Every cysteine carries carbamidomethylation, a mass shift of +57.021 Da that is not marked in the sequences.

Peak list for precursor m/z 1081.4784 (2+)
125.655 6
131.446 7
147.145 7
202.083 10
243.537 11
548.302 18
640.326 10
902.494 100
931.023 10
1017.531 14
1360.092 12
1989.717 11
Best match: NSNENDEDNIDPASVTSNVK (60%)
Precursor neutral mass: 2160.942 Da
Ion assignments: 202.08 = b2 | 548.30 = y5 | 902.49 = y9 | 1017.53 = y10

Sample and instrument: Species in the dataset: Spodoptera frugiperda and Trichoplusia ni. The protein sample was treated with trypsin for digestion. Multiply charged fragments may be listed at their singly charged m/z, since the data were charge-deconvoluted.